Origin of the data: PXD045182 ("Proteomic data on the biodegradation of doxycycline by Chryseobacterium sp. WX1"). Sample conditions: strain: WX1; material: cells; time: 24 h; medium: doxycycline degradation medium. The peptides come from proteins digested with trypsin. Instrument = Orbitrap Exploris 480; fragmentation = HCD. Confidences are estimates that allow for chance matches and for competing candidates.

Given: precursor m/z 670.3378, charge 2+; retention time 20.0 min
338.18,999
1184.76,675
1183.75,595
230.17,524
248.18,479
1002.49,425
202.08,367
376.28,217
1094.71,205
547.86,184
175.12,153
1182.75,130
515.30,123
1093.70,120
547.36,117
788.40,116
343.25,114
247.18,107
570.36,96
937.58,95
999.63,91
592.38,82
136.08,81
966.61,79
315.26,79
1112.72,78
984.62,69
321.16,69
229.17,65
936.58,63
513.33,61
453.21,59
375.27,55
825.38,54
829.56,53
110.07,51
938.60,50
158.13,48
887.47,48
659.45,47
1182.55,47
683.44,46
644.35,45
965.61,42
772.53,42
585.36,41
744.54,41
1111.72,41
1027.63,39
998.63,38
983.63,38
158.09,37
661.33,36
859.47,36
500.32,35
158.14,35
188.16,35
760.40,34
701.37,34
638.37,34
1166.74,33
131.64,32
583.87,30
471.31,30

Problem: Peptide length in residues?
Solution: Number of residues: 10.

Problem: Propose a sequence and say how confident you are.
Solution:
- [TMT6plex]-LGDEGSVN[Deamidated]YR, near certain

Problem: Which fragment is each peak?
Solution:
136.08  immonium Y
158.09  y1-17
175.12  y1
230.17  tag ion
315.26  a1
321.16  y2-17
338.18  y2
343.25  b1
453.21  y3
515.30  b3
644.35  b4
661.33  parent-18(2+)
701.37  b5
760.40  a6
788.40  b6
825.38  y7
859.47  a7
887.47  b7
1002.49  b8

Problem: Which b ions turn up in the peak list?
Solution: b1, b3, b4, b5, b6, b7 and b8.

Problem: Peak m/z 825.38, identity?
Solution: m/z 825.38 is y7: the last 7 residues (EGSVNYR), charge 1+.